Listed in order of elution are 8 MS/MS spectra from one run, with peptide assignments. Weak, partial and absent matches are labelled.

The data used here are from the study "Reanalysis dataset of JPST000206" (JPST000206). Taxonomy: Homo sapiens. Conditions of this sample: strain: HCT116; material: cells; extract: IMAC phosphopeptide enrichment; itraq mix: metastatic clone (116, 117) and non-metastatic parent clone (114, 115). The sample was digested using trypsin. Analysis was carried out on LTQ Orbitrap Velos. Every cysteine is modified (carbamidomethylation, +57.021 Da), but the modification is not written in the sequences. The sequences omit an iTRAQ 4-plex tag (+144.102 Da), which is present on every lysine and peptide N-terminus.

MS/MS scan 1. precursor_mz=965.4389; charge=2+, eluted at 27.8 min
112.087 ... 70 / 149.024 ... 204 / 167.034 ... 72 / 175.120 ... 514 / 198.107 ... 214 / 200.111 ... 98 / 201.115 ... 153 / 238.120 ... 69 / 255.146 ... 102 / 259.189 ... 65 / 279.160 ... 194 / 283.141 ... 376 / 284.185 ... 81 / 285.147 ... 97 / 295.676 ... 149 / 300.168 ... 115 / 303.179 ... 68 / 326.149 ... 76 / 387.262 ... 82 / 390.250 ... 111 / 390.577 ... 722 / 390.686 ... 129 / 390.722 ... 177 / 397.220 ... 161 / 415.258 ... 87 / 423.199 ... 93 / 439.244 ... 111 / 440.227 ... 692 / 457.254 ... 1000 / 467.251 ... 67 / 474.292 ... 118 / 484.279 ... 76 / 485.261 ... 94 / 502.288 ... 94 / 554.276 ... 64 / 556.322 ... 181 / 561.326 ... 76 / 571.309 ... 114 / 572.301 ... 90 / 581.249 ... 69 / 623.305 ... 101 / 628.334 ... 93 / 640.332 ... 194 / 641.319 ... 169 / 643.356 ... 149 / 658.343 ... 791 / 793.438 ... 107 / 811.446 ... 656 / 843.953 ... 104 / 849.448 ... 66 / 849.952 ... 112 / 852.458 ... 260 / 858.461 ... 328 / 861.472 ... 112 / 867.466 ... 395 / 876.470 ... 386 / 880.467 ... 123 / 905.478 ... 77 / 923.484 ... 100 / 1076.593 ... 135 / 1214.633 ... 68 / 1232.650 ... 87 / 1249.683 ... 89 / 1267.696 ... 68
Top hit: RNSSS[+79.9663]PVS[+79.9663]PASVPGQR
Assignment confidence: 85%
Competing matches: RNSS[+79.9663]SPVS[+79.9663]PASVPGQR (15%)
The peaks do not settle the modification site.
Elemental formula: C70[13C]3H126N25[15N]O31P2
Calculated mass: 1928.8629 Da
Backbone bonds with an ion: 8 of 15
Source protein: Probable E3 ubiquitin-protein ligase IRF2BPL (IRF2BPL, Q9H1B7)
Position in protein: 655-670
Annotation (top candidate):
- 112.087: imm R-NH3
- 175.120: y1+
- 283.141: internal PGQ
- 303.179: y2+
- 387.262: a2+
- 397.220: y8-H2O++
- 415.258: b2+
- 439.244: y4-H2O+
- 440.227: y4-NH3+
- 457.254: y4+
- 474.292: a3+
- 484.279: b3-H2O+
- 485.261: b3-NH3+
- 502.288: b3+
- 556.322: y5+
- 571.309: b4-H2O+
- 643.356: y6+
- 658.343: b5-H3PO4+
- 793.438: y8-H2O+
- 811.446: y8+
- 880.467: y9-H3PO4+
- 1076.593: y11-H3PO4+

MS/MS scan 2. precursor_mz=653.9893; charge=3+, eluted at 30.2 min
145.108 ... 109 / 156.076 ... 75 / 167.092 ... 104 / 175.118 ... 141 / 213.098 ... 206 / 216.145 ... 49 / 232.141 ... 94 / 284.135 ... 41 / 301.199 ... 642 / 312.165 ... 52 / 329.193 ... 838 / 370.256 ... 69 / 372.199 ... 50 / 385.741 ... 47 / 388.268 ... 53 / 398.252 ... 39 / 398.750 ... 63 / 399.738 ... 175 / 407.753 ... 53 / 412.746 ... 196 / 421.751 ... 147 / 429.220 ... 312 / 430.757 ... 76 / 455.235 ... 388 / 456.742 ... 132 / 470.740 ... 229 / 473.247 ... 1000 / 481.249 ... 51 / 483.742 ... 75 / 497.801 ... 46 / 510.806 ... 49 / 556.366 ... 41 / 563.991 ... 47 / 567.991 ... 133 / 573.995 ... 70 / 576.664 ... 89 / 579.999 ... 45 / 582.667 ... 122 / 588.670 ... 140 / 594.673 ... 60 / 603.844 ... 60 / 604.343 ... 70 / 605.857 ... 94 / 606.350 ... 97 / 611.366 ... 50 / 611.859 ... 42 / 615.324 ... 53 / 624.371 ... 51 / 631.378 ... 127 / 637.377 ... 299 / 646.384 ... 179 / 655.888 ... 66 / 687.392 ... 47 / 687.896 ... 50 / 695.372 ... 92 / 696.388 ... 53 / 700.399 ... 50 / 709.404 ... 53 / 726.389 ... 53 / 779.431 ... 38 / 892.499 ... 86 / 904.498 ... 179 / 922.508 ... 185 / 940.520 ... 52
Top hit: SGTT[+79.9663]PKPVINST[+79.9663]PGR
Assignment confidence: 30%
Competing matches: S[+79.9663]GTTPKPVINST[+79.9663]PGR (20%); SGTT[+79.9663]PKPVINS[+79.9663]TPGR (15%); SGT[+79.9663]TPKPVINST[+79.9663]PGR (10%)
The peaks do not settle the modification site.
Annotation (top candidate):
- 145.108: intact tag
- 175.118: y1+
- 232.141: b1+
- 312.165: y3-NH3+
- 329.193: y3+
- 372.199: b3-H2O+
- 421.751: b6-H3PO4++
- 470.740: b6++
- 473.247: b4-H3PO4+
- 646.384: y11-H3PO4++
- 695.372: y11++
- 726.389: y7-H3PO4+
- 922.508: y9-H3PO4+

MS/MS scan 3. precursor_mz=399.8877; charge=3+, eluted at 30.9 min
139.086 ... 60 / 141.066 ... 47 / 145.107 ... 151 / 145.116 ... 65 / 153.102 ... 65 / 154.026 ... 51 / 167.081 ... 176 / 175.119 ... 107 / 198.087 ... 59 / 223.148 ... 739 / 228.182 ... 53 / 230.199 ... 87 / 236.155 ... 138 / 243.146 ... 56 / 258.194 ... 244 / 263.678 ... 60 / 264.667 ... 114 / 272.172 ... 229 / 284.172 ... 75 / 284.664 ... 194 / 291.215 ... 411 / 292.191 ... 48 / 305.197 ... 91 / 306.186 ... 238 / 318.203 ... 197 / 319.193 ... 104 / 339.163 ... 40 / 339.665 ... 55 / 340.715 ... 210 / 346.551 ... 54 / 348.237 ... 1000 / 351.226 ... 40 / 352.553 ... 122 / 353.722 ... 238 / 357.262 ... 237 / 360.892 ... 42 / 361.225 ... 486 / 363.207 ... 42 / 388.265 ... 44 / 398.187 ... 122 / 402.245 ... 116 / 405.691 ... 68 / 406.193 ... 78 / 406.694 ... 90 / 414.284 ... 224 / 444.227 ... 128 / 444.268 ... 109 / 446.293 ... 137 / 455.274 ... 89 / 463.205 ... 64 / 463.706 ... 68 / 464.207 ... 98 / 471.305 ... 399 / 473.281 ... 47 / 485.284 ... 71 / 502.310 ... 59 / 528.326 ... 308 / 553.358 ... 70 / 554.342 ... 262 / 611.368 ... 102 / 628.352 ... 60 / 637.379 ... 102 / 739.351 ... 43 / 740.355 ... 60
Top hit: LVGGTT[+79.9663]PGK
Assignment confidence: 95%
Competing matches: LVGGT[+79.9663]TPGK (5%)
The peaks do not settle the modification site.
Elemental formula: C44[13C]6H89N12[15N]2O17P
Calculated mass: 1196.6410 Da
Backbone bonds with an ion: 7 of 8
Source protein: Succinate--CoA ligase [ADP/GDP-forming] subunit alpha, mitochondrial (SUCLG1, P53597)
Position in protein: 82-90
Annotation (top candidate):
- 145.107: intact tag
- 223.148: y3++
- 230.199: a1+
- 258.194: b1+
- 264.667: y4-H3PO4++
- 291.215: y1+
- 348.237: y2+
- 357.262: b2+
- 414.284: b3+
- 471.305: b4+
- 528.326: y4-H3PO4+
- 554.342: b5-H2O+

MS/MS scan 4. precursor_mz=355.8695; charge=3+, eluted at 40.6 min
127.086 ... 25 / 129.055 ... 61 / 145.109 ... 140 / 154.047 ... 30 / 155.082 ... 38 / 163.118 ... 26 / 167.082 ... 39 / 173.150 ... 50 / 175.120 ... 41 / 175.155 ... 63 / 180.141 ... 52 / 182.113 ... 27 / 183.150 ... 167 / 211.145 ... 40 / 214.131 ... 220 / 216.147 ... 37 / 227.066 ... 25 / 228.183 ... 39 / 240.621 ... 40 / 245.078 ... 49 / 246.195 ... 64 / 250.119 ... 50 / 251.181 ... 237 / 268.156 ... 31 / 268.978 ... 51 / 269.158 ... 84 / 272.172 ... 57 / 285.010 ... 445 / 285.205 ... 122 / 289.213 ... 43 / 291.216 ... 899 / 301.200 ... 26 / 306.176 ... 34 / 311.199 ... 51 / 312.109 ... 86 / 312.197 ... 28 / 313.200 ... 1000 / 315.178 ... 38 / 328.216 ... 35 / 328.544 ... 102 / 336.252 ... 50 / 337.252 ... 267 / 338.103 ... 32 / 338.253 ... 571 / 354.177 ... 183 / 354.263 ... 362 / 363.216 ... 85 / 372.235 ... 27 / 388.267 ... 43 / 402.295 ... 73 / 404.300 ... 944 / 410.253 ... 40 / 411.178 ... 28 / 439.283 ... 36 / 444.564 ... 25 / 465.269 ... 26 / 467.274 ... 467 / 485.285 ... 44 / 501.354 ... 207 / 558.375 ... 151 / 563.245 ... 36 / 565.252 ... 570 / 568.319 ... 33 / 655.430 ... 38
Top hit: S[+79.9663]VPGPLK
Assignment confidence: 99%
Competing matches: none close
Elemental formula: C40[13C]6H81N10[15N]2O14P
Calculated mass: 1064.5875 Da
Backbone bonds with an ion: 6 of 6
Source protein: Serine/threonine-protein kinase 4 (STK4, Q13043)
Position in protein: 414-420
Annotation:
- 127.086: internal PG-CO
- 145.109: intact tag
- 155.082: internal PG
- 183.150: internal PL-CO
- 211.145: internal PL
- 251.181: y3++
- 291.216: y1+
- 312.109: b1+
- 313.200: b2-H3PO4+
- 328.216: y5++
- 404.300: y2+
- 410.253: b3-H3PO4+
- 411.178: b2+
- 467.274: b4-H3PO4+
- 501.354: y3+
- 558.375: y4+
- 565.252: b4+
- 655.430: y5+

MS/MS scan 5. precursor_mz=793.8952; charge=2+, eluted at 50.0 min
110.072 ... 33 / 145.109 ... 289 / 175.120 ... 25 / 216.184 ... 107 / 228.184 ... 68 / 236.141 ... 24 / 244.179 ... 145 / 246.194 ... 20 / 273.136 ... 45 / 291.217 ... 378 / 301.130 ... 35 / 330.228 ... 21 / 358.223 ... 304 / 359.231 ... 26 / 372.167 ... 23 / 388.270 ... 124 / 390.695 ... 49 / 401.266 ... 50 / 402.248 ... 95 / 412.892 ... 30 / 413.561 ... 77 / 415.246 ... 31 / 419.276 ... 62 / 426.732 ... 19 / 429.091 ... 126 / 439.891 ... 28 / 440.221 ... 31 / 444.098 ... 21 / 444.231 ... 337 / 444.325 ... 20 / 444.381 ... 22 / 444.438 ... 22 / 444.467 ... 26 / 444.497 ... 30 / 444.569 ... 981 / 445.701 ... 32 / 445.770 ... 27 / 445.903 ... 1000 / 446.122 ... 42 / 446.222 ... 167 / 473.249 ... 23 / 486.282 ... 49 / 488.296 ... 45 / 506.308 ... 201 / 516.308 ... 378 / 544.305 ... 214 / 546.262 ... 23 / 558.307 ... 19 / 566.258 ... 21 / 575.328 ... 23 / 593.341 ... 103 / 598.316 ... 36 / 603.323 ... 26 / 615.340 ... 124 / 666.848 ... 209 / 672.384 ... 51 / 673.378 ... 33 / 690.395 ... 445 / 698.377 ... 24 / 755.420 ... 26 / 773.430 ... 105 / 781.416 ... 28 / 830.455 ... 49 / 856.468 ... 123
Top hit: VNWATT[+79.9663]PSSQK
Assignment confidence: 90%
Competing matches: VNWAT[+79.9663]TPSSQK (10%)
The peaks do not settle the modification site.
Elemental formula: C61[13C]6H108N17[15N]2O23P
Calculated mass: 1585.7745 Da
Backbone bonds with an ion: 9 of 10
Annotation (top candidate):
- 145.109: intact tag
- 216.184: a1+
- 244.179: b1+
- 291.217: y1+
- 330.228: a2+
- 358.223: b2+
- 359.231: b2+ M+1
- 372.167: internal NWA
- 401.266: y2-H2O+
- 402.248: y2-NH3+
- 419.276: y2+
- 488.296: y3-H2O+
- 506.308: y3+
- 516.308: a3+
- 544.305: b3+
- 575.328: y4-H2O+
- 593.341: y4+
- 598.316: b4-NH3+
- 615.340: b4+
- 672.384: y5-H2O+
- 673.378: y5-H2O+ M+1
- 690.395: y5+
- 698.377: b5-H2O+
- 773.430: y6-H3PO4+

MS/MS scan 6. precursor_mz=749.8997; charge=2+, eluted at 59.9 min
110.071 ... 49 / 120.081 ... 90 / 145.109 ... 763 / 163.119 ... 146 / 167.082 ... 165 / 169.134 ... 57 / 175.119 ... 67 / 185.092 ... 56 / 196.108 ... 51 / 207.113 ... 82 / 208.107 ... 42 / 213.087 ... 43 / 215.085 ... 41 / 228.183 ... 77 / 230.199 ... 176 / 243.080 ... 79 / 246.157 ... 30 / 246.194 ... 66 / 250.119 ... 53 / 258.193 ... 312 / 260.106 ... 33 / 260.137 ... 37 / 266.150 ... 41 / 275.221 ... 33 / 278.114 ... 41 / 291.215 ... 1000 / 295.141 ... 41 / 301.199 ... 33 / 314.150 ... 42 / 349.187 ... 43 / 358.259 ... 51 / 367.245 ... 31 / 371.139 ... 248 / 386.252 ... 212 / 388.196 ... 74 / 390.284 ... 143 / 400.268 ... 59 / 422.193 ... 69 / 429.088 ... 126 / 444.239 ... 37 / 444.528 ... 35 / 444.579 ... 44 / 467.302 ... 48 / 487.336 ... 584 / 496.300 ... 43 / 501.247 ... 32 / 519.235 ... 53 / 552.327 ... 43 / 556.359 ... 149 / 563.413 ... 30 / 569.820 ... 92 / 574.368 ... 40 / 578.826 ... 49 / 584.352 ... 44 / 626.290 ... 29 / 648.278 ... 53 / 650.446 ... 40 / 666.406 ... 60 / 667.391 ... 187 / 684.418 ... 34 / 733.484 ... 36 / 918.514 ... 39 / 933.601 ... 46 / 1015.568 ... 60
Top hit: IQPSFQS[+79.9663]PVK
Assignment confidence: 55%
Competing matches: IQPS[+79.9663]FQSPVK (45%)
The peaks do not settle the modification site.
Source protein: PX domain-containing protein 1 (PXDC1, Q5TGL8)
Position in protein: 144-153
Annotation (top candidate):
- 120.081: imm F
- 145.109: intact tag
- 167.082: internal PS-H2O
- 185.092: internal PS
- 230.199: a1+
- 258.193: b1+
- 291.215: y1+
- 358.259: a2+
- 386.252: b2+
- 390.284: y2+
- 487.336: y3+
- 552.327: b4-H2O+
- 556.359: y4-H3PO4+
- 684.418: y5-H3PO4+
- 918.514: y7-H3PO4+
- 1015.568: y8-H3PO4+

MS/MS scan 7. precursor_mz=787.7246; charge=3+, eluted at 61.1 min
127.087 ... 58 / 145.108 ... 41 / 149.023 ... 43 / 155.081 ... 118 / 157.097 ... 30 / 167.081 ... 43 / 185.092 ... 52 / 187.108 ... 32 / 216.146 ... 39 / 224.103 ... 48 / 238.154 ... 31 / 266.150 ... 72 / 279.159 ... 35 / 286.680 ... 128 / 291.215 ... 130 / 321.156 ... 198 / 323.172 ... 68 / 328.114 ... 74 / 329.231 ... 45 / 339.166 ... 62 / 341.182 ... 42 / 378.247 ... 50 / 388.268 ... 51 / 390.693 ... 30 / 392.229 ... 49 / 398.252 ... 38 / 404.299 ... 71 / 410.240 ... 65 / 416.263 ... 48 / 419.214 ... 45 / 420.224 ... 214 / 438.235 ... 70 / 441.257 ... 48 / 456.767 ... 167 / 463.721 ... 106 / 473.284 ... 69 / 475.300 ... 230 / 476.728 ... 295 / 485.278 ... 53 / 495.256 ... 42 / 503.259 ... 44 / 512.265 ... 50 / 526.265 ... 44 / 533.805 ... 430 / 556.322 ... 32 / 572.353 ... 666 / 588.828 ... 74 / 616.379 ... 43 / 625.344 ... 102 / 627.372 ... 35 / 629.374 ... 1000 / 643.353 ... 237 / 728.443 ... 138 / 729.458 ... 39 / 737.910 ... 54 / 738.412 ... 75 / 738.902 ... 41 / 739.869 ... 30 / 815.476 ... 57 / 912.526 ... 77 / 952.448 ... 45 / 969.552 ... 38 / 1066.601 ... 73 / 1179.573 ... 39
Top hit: ALSGTS[+79.9663]PDDVQPGPSVGPPSK
Assignment confidence: 70%
Competing matches: ALSGT[+79.9663]SPDDVQPGPSVGPPSK (25%)
The peaks do not settle the modification site.
Source protein: Nitric oxide synthase-interacting protein (NOSIP, Q9Y314)
Position in protein: 133-153
Annotation (top candidate):
- 127.087: internal PG-CO
- 145.108: intact tag
- 155.081: internal PG
- 157.097: internal VG
- 167.081: internal PS-H2O
- 185.092: internal PS
- 187.108: internal SV
- 216.146: b1+
- 238.154: y3++
- 286.680: y4++
- 291.215: y1+
- 328.114: internal PDD
- 329.231: b2+
- 339.166: internal PGPS
- 341.182: internal GPSV
- 378.247: y2+
- 388.268: a3+
- 398.252: b3-H2O+
- 416.263: b3+
- 438.235: internal PGPSV
- 456.767: y8++
- 473.284: b4+
- 475.300: y3+
- 485.278: y9++
- 495.256: internal PGPSVG
- 533.805: y10++
- 556.322: b5-H2O+
- 572.353: y4+
- 588.828: y11-H2O++
- 629.374: y5+
- 643.353: b6-H3PO4+
- 728.443: y6+
- 729.458: y6+ M+1
- 815.476: y7+
- 912.526: y8+
- 969.552: y9+
- 1066.601: y10+

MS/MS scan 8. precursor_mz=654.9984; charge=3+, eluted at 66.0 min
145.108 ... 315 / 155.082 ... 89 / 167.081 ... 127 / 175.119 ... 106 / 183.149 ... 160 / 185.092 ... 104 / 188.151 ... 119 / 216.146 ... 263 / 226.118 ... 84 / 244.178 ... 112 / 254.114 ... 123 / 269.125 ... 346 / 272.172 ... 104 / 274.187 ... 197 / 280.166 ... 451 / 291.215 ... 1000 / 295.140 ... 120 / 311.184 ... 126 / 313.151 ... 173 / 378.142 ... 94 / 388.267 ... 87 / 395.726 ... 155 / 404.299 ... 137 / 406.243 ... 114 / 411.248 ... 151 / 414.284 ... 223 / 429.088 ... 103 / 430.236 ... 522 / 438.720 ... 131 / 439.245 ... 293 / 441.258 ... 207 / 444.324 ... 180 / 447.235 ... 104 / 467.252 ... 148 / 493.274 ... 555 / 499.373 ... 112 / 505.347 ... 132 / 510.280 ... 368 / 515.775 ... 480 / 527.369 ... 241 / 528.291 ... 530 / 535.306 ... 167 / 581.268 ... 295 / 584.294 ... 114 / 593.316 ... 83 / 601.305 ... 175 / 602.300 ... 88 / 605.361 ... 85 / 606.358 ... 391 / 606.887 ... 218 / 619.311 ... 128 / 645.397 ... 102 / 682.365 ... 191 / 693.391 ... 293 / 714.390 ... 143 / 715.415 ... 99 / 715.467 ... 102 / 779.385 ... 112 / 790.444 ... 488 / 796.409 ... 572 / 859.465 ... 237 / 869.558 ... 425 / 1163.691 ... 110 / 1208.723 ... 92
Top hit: APGASPGNPLS[+79.9663]PSLSDK
Assignment confidence: 99%
Competing matches: none close
Elemental formula: C76[13C]6H136N21[15N]2O30P
Calculated mass: 1961.9703 Da
Backbone bonds with an ion: 11 of 16
Source protein: Retinoic acid-induced protein 1 (RAI1, Q7Z5J4)
Position in protein: 1348-1364
Annotation:
- 145.108: intact tag
- 155.082: internal PG
- 167.081: internal SP-H2O
- 185.092: internal SP
- 188.151: a1+
- 216.146: b1+
- 226.118: internal PGA
- 269.125: internal PGN
- 274.187: y1-NH3+
- 291.215: y1+
- 313.151: internal PGAS
- 378.142: internal PLS[+79.9663]
- 395.726: y6++
- 406.243: y2+
- 430.236: y7-H3PO4++
- 441.258: b4+
- 493.274: y3+
- 510.280: b5-H2O+
- 528.291: b5+
- 535.306: y9-H3PO4++
- 584.294: y9++
- 606.358: y4+
- 682.365: b7+
- 693.391: y5+
- 779.385: b8-NH3+
- 790.444: y6+
- 796.409: b8+
- 859.465: y7-H3PO4+